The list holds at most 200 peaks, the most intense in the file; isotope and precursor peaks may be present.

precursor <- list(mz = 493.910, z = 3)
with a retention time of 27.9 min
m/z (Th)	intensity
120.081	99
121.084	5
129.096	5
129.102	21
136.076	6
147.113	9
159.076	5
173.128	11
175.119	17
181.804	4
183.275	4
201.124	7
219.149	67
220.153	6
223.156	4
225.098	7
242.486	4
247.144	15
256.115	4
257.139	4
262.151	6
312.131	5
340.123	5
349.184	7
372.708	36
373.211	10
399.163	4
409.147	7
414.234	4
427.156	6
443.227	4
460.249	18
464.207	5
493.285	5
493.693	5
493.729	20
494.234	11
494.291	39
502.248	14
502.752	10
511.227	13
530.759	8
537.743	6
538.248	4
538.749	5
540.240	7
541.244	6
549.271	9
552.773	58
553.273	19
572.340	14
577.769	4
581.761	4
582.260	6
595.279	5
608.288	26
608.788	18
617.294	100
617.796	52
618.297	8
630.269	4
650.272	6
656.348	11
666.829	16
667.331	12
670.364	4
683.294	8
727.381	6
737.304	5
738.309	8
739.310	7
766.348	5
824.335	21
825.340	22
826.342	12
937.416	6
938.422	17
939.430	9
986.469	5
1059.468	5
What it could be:
* FVETGSDAGRPTSR | confident
Share of listed intensity explained: 59%
Bond coverage: 8 of 13
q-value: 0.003
Fragment assignments: Imm-F 120.081 | Imm-F isotope 121.084 | internal TG 159.076 | y1+ 175.119 | a2+ 219.149 | a2+ isotope 220.153 | b2+ 247.144 | y2+ 262.151 | y7++ 372.708 | y7++ isotope 373.211 | y4-NH3+ 443.227 | y4+ 460.249 | y10++ 502.248 | y10++ isotope 502.752 | y11++ 552.773 | y11++ isotope 553.273 | y12-H2O++ 608.288 | y12-H2O++ isotope 608.788 | y12++ 617.294 | y12++ isotope 617.796 | y12++ 2nd isotope 618.297 | y6-NH3+ 656.348 | y13++ 666.829 | y13++ isotope 667.331 | y7-NH3+ 727.381 | y10-NH3+ 986.469

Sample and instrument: Organism(s): Marchantia polymorpha. Digestion protease: trypsin. Recorded with HCD fragmentation (instrument: Orbitrap Exploris 480).